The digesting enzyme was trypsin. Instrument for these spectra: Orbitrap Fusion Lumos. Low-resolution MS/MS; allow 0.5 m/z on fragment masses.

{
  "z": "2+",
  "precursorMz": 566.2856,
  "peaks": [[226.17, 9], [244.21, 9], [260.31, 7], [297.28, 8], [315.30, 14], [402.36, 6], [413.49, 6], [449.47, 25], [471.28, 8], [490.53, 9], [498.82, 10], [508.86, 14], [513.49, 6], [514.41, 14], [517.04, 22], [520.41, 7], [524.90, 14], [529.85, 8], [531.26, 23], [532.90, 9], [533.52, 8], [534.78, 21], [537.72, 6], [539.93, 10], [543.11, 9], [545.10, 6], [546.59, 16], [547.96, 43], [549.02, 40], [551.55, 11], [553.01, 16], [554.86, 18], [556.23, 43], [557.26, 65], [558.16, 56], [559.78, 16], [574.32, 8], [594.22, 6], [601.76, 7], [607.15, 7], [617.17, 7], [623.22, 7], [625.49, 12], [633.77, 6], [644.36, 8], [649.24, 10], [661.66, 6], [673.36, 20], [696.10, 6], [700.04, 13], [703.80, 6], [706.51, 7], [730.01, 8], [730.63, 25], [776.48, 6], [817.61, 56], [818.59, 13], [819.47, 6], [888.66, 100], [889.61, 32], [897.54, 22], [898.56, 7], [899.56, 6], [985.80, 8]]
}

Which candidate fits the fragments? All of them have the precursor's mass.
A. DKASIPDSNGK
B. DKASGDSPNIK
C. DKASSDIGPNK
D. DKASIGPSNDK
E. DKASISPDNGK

Choose B, DKASGDSPNIK.

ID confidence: very high
Peak annotations: y2 (260.31); y4 (471.28); y6 (673.36); y7 (730.63); y8 (817.61); y9 (888.66); y10^2+ (508.86); b2 (244.21); b3 (315.30); b4 (402.36); b6 (574.32); b10 (985.80); b2-H2O (226.17); b3-H2O (297.28); b7-NH3 (644.36); precursor-H2O^2+ (557.26); y8 M+1 (818.59); y9 M+1 (889.61)